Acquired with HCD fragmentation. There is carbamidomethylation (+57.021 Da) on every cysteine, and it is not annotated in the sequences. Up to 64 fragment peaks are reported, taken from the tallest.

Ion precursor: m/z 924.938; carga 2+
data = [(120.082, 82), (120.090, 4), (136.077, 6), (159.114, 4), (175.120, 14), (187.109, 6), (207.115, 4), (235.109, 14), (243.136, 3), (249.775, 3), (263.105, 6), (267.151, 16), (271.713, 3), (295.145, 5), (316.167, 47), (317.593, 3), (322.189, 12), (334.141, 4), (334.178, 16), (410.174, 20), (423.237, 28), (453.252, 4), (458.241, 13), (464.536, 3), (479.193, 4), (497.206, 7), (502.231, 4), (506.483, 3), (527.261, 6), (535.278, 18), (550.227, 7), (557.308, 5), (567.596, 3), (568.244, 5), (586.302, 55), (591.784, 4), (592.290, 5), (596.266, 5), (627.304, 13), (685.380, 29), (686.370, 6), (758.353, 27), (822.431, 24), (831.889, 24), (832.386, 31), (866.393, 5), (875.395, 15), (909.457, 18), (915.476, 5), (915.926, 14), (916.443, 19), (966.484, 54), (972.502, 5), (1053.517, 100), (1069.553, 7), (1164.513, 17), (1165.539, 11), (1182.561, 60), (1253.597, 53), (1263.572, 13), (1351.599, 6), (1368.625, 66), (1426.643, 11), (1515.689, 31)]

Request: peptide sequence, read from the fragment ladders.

Precursor: m/z 924.938; charge: 2+; neutral mass: 1847.861 Da.

The y ladder begins at 19.018 (water plus a proton) and is read from the C-terminus:
y1 175.120: +156.102 = R
y2 322.189: +147.069 = F
y3 423.237: +101.048 = T
y4 586.302: +163.065 = Y
y6 822.431: +236.129 = possibly H + V (order not shown)
y7 909.457: +87.026 = S
y8 966.484: +57.027 = G
y9 1053.517: +87.033 = S
y10 1182.561: +129.044 = E
y11 1253.597: +71.036 = A
y12 1368.625: +115.028 = D
y13 1515.689: +147.064 = F
Remaining mass between the last y ion and MH+: 333.18 = a gap that this step does not resolve

b series | from N-terminus | start H+ (1.007):
b2 187.109: +186.102 = possibly S + V (order not shown)
b3 334.178: +147.069 = F
b? 1164.513: +830.335 = a gap that this step does not resolve
b? 1263.572: +99.059 = V
b? 1426.643: +163.071 = Y
From: last b ion; to: whole peptide (MH+ - H2O); difference: 404.22 = a gap that this step does not resolve

From b 1164.513, y 822.431 and the neutral mass: 137.07 = H

The steps fix [186.102]FFDAESGSHVYTFR, where a mass stands for residues that they leave open.

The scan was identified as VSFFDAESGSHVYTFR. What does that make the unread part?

186.102: VS, 186.100 by calculation
Its calculated mass is 1847.848 Da, and the precursor gives 1847.861.

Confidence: 99%
Ion assignments:
1053.517 → y9
120.082 → immonium F
1368.625 → y12
1182.561 → y10
586.302 → y4
966.484 → y8
1253.597 → y11
316.167 → b3-H2O
1515.689 → y13
832.386 → y14 2+ M+1
423.237 → y3
758.353 → y13 2+
822.431 → y6
831.889 → y14 2+
410.174 → int. FFD
909.457 → y7
1164.513 → b11
267.151 → int. FF-CO
334.178 → b3
875.395 → y15 2+
175.120 → y1
235.109 → int. SF
915.926 → p-H2O 2+
627.304 → y11 2+
1263.572 → b12
322.189 → y2
1165.539 → y10-NH3
1426.643 → b13
497.206 → int. SFFD
136.077 → immonium Y
263.105 → int. FD
1351.599 → y12-NH3
527.261 → y9 2+
187.109 → b2
592.290 → y10 2+ M+1
866.393 → y15-H2O 2+
295.145 → int. FF
207.115 → int. SF-CO
159.114 → a2
591.784 → y10 2+
334.141 → int. FDA